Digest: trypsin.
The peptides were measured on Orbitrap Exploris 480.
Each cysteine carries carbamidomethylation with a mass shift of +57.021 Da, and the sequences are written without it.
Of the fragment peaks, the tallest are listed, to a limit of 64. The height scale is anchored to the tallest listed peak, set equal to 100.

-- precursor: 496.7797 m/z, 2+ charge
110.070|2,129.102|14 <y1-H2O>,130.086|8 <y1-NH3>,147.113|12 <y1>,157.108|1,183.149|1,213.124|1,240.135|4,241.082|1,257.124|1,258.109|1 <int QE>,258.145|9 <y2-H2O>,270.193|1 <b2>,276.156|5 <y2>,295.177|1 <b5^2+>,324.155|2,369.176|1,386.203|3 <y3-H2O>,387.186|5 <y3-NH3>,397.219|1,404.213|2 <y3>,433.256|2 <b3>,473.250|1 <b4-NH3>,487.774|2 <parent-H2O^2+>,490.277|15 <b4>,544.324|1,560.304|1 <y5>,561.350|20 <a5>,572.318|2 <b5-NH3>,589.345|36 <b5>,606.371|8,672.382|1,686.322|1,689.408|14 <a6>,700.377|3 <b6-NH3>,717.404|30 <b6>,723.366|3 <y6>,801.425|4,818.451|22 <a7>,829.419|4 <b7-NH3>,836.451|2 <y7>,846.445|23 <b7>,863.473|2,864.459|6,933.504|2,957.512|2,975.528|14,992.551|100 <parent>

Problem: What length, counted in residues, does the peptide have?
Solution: A total of 8 residues.

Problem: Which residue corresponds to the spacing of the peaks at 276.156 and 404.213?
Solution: It works out to 128.057, which fits glutamine (Q) (residue mass 128.059).

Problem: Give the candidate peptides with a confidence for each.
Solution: RIYGVQEK (confidence 99%)

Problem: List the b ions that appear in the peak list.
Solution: b2, b3, b4, b5, b6 and b7.

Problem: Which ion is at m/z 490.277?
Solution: The ion observed at m/z 490.277 is b4. It represents the first 4 residues (RIYG), charge 1+.